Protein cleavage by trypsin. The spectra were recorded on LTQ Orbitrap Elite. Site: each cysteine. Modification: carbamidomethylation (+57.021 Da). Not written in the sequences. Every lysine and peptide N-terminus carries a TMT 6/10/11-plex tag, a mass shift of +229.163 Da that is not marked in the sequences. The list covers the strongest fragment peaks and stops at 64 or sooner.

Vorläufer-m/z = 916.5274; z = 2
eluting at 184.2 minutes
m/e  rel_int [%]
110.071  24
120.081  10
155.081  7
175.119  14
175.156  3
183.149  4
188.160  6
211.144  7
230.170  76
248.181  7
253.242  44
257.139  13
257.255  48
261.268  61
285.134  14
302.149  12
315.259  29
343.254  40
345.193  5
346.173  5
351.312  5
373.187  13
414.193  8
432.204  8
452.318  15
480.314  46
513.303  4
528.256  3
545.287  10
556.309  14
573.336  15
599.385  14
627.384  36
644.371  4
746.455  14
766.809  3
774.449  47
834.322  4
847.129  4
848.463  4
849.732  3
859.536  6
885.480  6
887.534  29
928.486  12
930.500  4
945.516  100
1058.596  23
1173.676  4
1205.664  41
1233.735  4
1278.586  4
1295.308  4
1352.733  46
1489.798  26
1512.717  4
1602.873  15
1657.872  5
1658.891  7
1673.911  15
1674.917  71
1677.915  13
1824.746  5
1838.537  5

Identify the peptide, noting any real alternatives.
LHFFIPGFAPLTSR
Certainty: 0.99

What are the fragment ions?
ion	m/z
immonium H	110.071
immonium F	120.081
internal PG	155.081
y1	175.119
internal IP-CO	183.149
internal IP	211.144
cleaved tag	230.170
internal HF-CO	257.139
internal HF	285.134
internal PGF	302.149
a1	315.259
b1	343.254
y3-NH3	346.173
internal PGFA	373.187
internal HFF	432.204
a2	452.318
b2	480.314
internal HFFI	545.287
y5-NH3	556.309
y5	573.336
a3	599.385
b3	627.384
y6	644.371
a4	746.455
b4	774.449
y8	848.463
a5	859.536
b5	887.534
y9-NH3	928.486
y9	945.516
y10	1058.596
y11	1205.664
y12	1352.733
y13	1489.798

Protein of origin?
Tubulin beta chain (MGAL_10B062754, A0A8B6FS13), residues 263 to 276; number of other genes with the same peptide: 1.